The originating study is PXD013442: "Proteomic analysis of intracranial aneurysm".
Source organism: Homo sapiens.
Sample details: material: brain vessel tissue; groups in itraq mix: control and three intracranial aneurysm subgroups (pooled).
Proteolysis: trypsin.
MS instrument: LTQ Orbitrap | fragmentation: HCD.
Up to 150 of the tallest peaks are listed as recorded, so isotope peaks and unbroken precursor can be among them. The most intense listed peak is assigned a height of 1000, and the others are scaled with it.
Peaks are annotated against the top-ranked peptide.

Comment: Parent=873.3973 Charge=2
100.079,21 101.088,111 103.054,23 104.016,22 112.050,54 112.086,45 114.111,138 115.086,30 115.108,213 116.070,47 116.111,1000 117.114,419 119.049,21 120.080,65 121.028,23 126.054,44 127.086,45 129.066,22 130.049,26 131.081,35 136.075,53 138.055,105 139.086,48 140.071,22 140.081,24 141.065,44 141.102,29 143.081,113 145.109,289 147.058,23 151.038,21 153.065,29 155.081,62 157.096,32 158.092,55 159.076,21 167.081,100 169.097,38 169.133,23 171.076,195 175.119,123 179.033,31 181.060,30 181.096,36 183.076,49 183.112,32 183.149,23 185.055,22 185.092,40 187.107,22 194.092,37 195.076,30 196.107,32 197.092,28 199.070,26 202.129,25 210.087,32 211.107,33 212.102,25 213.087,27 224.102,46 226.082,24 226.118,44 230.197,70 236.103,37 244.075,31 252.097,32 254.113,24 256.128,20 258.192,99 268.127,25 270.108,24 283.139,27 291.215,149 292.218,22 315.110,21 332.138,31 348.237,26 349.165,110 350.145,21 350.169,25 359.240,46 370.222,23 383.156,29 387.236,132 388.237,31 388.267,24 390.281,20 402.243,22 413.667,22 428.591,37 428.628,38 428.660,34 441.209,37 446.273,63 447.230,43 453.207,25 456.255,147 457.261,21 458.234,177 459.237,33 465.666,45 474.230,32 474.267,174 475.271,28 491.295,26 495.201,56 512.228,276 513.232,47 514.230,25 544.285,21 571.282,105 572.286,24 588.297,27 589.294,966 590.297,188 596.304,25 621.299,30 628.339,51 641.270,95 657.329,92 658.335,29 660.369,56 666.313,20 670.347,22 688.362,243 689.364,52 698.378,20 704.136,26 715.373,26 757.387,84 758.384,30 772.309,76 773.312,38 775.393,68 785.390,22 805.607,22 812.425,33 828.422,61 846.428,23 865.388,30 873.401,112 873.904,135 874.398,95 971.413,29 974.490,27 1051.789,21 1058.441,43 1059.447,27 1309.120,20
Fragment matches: y1 +R at 175.119; y2 +C[Propionamide] at 349.165; y3 +Y at 512.228; y4 +E at 641.270; y5 +M at 772.309; y7 +AQ at 971.413; y8 +S at 1058.441; b1 +[iTRAQ4plex]-L at 258.192; b2 +E at 387.236; b3 +S at 474.267; b4 +D at 589.294; b5 +V at 688.362; b6 +S at 775.393; b7 +A at 846.428; b8 +Q at 974.490; y1-17 at 158.092; y2-17 at 332.138; y3-17 at 495.201; b3-18 at 456.255; b4-18 at 571.282; b5-18 at 670.347; b6-18 at 757.387; b7-18 at 828.422; a1 at 230.197; a2 at 359.240; a3 at 446.273; a5 at 660.369; p^2 at 873.401; internal-SA-28 at 131.081; internal-SA-18 at 141.065; internal-SA at 159.076; internal-VS-18 at 169.097; internal-VS at 187.107; imm. R-17 at 112.086; imm. Y at 136.075; intact tag at 145.109; reporter ion at 114.111; reporter ion at 115.108; reporter ion at 116.111; reporter ion at 117.114; y2+i at 350.169; b2+i at 388.237; b3-18+i at 457.261; b3+i at 475.271; y3+i at 513.232; b4-18+i at 572.286; b4+i at 590.297; b5+i at 689.364; b6-18+i at 758.384; y5+i at 773.312; p^2+i at 873.904; p^2+2i at 874.398; y8+i at 1059.447
Proposed peptide: [iTRAQ4plex]-LESDVSAQMEYC[Propionamide]R
Reliability: probable, 90%
Modifications: an iTRAQ 4-plex tag on the N-terminus and propionamide on C12
Error: -4.7 ppm
Backbone bonds with an ion: 12 of 12
From protein: Fibrinogen beta chain (FGB, P02675)
Position in protein: 212-224
Neutral mass: 1744.780 Da
Order not fixed by the main ion series: none